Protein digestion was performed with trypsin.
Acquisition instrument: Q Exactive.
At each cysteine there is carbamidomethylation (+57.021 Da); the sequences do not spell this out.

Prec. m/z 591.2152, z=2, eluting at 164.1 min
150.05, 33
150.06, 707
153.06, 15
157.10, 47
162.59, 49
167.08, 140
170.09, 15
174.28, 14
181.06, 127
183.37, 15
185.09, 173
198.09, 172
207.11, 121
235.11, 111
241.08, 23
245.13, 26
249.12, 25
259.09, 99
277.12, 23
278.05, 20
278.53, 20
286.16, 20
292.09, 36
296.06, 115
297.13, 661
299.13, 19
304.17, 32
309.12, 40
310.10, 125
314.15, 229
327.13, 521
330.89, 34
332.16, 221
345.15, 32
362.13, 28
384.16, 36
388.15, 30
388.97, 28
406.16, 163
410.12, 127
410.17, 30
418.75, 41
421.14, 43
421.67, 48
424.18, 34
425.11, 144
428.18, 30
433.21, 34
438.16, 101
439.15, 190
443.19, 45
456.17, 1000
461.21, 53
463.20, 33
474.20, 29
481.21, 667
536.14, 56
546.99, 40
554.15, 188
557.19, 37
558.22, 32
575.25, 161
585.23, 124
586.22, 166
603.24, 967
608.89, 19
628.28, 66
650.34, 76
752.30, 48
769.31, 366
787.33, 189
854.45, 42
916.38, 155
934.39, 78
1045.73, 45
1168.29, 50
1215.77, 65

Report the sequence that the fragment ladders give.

The precursor is at m/z 591.2152, its charge is 2+, and its neutral mass is 1180.416 Da.

From the C-terminus, the y series, with water plus one proton (19.018) as its origin:
y1 150.06: +131.04 = M
y2 297.13: +147.07 = F
y3 384.16: +87.03 = S
y4 481.21: +97.05 = P
y5 628.28: +147.07 = F
MH+ exceeds the last y ion by 553.14, corresponding to an unresolved gap

b series, read from the N-terminus, starting from a proton (1.007):
b? 296.06: +295.05 = an unresolved gap
b? 425.11: +129.05 = E
b? 554.15: +129.04 = E

What the steps support is <gap 295.05>EEFPSFM; they leave the rest open.

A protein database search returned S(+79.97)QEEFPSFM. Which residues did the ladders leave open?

The gap of 295.05 is S(+79.97)Q, calculated 295.057.
Total: 1180.415 Da calculated, 1180.416 Da from the precursor.

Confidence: 0.99
Peaks accounted for:
456.17 → b4-H3PO4
603.24 → b5-H3PO4
150.06 → y1
481.21 → y4
297.13 → y2
327.13 → b3-H3PO4
314.15 → int FPS-H2O
332.16 → int FPS
787.33 → b7-H3PO4
554.15 → b4
185.09 → int PS
198.09 → b2-H3PO4
406.16 → int EEF
425.11 → b3
167.08 → int PS-H2O
207.11 → int SF-CO
296.06 → b2
235.11 → int SF
259.09 → int EE
934.39 → b8-H3PO4
628.28 → y5
536.14 → b4-H2O
157.10 → int PS-CO
384.16 → y3
463.20 → y4-H2O
388.15 → int EEF-H2O
245.13 → int FP
249.12 → int EF-CO
241.08 → int EE-H2O
277.12 → int EF
278.05 → b2-H2O